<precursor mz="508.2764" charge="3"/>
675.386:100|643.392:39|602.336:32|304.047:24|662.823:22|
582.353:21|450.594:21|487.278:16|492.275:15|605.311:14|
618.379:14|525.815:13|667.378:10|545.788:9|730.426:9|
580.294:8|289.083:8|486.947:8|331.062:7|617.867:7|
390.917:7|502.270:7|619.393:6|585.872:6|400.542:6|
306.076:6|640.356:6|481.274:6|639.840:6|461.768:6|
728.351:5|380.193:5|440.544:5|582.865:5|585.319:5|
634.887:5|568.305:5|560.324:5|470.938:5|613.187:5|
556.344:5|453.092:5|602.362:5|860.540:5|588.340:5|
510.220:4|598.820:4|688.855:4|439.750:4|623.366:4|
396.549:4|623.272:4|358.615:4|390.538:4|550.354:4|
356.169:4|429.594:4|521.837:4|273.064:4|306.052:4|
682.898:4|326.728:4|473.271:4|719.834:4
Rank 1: (+42.01)-MDAIKKKM(+15.99)QMLK
Assignment confidence: leaning, 80%
Runners-up: (+42.01)-MDAIKKKMQM(+15.99)LK - doubtful, 15%
The site of the modification is ambiguous.
Precursor neutral mass: 1521.807 Da
Identified fragments, assuming the first: 461.768: y7++, 525.815: y8++, 582.353: y9++, 617.867: y10++, 675.386: y11++, 450.594: y11+++, 289.083: b2+, 688.855: b11++, 602.336: y5-CH4SO+, 730.426: y6-CH4SO+, 550.354: y9-CH4SO++, 585.872: y10-CH4SO++, 502.270: prec-H2O+++

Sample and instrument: Sample source (organism): Mus musculus. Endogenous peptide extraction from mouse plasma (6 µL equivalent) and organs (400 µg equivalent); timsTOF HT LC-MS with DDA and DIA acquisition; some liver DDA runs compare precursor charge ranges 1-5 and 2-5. Sample conditions: material: muscle; extract: endogenous peptide extract. Undigested sample; no protease applied. Note that the instrument was timsTOF HT.